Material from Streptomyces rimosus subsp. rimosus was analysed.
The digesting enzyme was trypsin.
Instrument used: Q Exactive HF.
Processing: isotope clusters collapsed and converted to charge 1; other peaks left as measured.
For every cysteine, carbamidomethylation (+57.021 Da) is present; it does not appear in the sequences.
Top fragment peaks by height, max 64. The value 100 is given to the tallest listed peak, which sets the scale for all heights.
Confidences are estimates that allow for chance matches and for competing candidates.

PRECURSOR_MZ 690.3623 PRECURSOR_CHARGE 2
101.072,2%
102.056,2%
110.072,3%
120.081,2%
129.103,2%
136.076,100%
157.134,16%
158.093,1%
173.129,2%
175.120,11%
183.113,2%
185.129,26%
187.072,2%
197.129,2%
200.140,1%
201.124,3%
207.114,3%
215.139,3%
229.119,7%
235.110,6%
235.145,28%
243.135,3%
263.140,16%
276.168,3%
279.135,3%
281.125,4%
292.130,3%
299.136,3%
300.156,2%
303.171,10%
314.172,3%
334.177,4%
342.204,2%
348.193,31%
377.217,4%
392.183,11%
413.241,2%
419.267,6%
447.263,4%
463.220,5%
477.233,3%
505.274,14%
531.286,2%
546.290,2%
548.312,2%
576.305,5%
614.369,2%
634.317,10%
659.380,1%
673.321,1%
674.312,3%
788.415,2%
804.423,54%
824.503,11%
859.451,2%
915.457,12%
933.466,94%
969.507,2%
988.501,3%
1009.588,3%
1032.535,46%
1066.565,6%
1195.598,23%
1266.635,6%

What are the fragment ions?
mz,ion
101.072,Imm-Q
102.056,Imm-E
136.076,Imm-Y
157.134,a2+
158.093,y1-NH3+
175.120,y1+
185.129,b2+
187.072,internal GE
201.124,internal VE-CO
207.114,internal AY-CO
215.139,internal EI-CO
229.119,internal VE
235.110,internal AY
235.145,internal YV-CO
243.135,internal EI
263.140,internal YV
276.168,y2+
300.156,internal EIG
334.177,internal AYV
342.204,internal VEI
348.193,b3+
377.217,y3+
392.183,internal YVE
419.267,a4+
447.263,b4+
463.220,internal AYVE
505.274,y4+
548.312,a5+
576.305,b5+
634.317,y5+
674.312,y6-NH3+
804.423,y7+
915.457,y8-H2O+
933.466,y8+
1032.535,y9+
1195.598,y10+
1266.635,y11+

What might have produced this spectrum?
1. LAYVEIGEQTTR - firm, 99%

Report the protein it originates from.
ATP-binding protein (SRIMR7_13685, A0ABY3YYS5), residues 57 to 68.

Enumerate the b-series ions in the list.
b2, b3, b4 and b5.

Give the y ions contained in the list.
y1, y2, y3, y4, y5, y7, y8, y9, y10 and y11.

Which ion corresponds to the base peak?
Assignment for m/z 136.076: Imm-Y, i.e. the immonium ion of tyrosine.